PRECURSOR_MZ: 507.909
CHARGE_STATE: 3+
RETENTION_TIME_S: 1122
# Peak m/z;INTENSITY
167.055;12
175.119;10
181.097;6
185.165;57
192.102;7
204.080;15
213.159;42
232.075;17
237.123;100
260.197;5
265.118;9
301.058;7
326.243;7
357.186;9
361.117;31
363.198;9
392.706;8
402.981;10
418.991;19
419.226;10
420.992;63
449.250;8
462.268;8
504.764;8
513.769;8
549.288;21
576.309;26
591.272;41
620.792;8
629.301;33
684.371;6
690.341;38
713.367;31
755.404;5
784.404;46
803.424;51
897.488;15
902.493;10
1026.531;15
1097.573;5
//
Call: TYC(+57.02)AEIAHNVSTR (very high, 99%)
Modified residues: carbamidomethylation on C3
Intensity explained: 53%
Backbone bonds with an ion: 10 of 12
Observed mass: 1520.705 Da
Fragment assignments: 175.119: y1, 204.080: C(+57.02)A-CO internal, 232.075: C(+57.02)A internal, 237.123: a2, 265.118: b2, 357.186: y6²⁺, 361.117: C(+57.02)AE internal, 363.198: y3, 392.706: y7²⁺, 449.250: y8²⁺, 462.268: y4, 504.764: y9-H2O²⁺, 513.769: y9²⁺, 549.288: y10²⁺, 576.309: y5, 620.792: y11-NH3²⁺, 629.301: y11²⁺, 713.367: y6, 784.404: y7, 897.488: y8, 1026.531: y9, 1097.573: y10

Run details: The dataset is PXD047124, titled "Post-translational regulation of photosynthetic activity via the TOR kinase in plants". organism=Nicotiana benthamiana. The sample: material: leaf; treatment: biotin labelling; time: 2 h; extract: streptavidin enrichment of biotinylated proteins. Proteolysis: trypsin. Tandem mass spectra were obtained on Q Exactive by means of HCD fragmentation.